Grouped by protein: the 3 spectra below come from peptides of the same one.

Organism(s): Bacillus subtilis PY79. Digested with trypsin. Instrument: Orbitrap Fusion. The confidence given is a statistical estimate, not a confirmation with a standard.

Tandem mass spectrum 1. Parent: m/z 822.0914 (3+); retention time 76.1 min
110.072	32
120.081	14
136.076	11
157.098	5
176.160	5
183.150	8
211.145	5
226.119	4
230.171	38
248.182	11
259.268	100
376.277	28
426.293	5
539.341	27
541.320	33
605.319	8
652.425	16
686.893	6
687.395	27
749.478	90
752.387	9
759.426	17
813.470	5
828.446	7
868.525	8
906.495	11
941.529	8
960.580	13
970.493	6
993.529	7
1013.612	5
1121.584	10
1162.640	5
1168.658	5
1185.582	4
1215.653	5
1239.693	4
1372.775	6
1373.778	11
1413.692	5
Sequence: [TMT6plex]-M[Oxidation]LDFAFSQYETHPLYK[TMT6plex], probability 99%
Peak annotations:
110.072	32	imm. H
120.081	14	imm. F
136.076	11	imm. Y
157.098	5	?
176.160	5	?
183.150	8	?
211.145	5	?
226.119	4	?
230.171	38	intact tag
248.182	11	?
259.268	100	?
376.277	28	y_1+
426.293	5	b_2-CH4SO+
539.341	27	y_2+
541.320	33	b_3-CH4SO+
605.319	8	b_3+
652.425	16	y_3+
686.893	6	?
687.395	27	?
749.478	90	y_4+
752.387	9	b_4+
759.426	17	b_5-CH4SO+
813.470	5	?
828.446	7	?
868.525	8	?
906.495	11	b_6-CH4SO+
941.529	8	?
960.580	13	?
970.493	6	b_6+
993.529	7	b_7-CH4SO+
1013.612	5	?
1121.584	10	b_8-CH4SO+
1162.640	5	?
1168.658	5	?
1185.582	4	b_8+
1215.653	5	?
1239.693	4	?
1372.775	6	?
1373.778	11	?
1413.692	5	b_10-CH4SO+

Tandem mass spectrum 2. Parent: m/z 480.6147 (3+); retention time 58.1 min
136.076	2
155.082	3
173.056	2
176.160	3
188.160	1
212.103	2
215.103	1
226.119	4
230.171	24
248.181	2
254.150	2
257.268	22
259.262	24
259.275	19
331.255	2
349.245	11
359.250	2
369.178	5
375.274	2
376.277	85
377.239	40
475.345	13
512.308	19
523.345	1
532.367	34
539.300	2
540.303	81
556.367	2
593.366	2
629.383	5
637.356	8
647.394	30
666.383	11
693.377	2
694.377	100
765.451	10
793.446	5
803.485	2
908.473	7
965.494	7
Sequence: [TMT6plex]-FYPGVDGVK[TMT6plex], probability 99%
Peak annotations:
136.076	2	imm. Y
155.082	3	int. PG
173.056	2	int. DG
176.160	3	?
188.160	1	?
212.103	2	?
215.103	1	int. VD
226.119	4	?
230.171	24	intact tag
248.181	2	?
254.150	2	int. PGV
257.268	22	?
259.262	24	?
259.275	19	?
331.255	2	?
349.245	11	a_1+
359.250	2	y_1-NH3+
369.178	5	int. PGVD
375.274	2	?
376.277	85	y_1+
377.239	40	b_1+
475.345	13	y_2+
512.308	19	a_2+
523.345	1	?
532.367	34	y_3+
539.300	2	?
540.303	81	b_2+
556.367	2	?
593.366	2	?
629.383	5	y_4-H2O+
637.356	8	b_3+
647.394	30	y_4+
666.383	11	a_4+
693.377	2	?
694.377	100	b_4+
765.451	10	a_5+
793.446	5	b_5+
803.485	2	y_6+
908.473	7	b_6+
965.494	7	b_7+

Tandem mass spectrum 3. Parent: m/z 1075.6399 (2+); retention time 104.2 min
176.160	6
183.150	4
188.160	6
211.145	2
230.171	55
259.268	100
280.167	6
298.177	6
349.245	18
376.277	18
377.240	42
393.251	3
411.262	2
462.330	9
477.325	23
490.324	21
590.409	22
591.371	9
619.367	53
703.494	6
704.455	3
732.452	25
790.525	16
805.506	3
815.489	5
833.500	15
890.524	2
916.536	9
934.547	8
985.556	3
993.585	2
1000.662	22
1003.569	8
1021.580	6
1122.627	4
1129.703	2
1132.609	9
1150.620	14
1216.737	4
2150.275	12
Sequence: [TMT6plex]-FIELTTSEPISILTK[TMT6plex], probability 99%
Peak annotations:
176.160	6	?
183.150	4	int. PI-CO
188.160	6	?
211.145	2	int. PI
230.171	55	intact tag
259.268	100	?
280.167	6	int. PIS-H2O
298.177	6	int. PIS
349.245	18	a_1+
376.277	18	y_1+
377.240	42	b_1+
393.251	3	?
411.262	2	int. PISI
462.330	9	a_2+
477.325	23	y_2+
490.324	21	b_2+
590.409	22	y_3+
591.371	9	a_3+
619.367	53	b_3+
703.494	6	y_4+
704.455	3	a_4+
732.452	25	b_4+
790.525	16	y_5+
805.506	3	a_5+
815.489	5	b_5-H2O+
833.500	15	b_5+
890.524	2	?
916.536	9	b_6-H2O+
934.547	8	b_6+
985.556	3	?
993.585	2	a_7+
1000.662	22	y_7+
1003.569	8	b_7-H2O+
1021.580	6	b_7+
1122.627	4	a_8+
1129.703	2	y_8+
1132.609	9	b_8-H2O+
1150.620	14	b_8+
1216.737	4	y_9+
2150.275	12	prec+

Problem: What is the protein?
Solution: D-alanyl-D-alanine carboxypeptidase DacF (dacF, P38422).

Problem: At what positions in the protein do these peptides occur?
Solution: FYPGVDGVK (222-230), MLDFAFSQYETHPLYK (272-287), FIELTTSEPISILTK (304-318).

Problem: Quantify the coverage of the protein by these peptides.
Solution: They account for 40 of the protein's 389 residues (10%).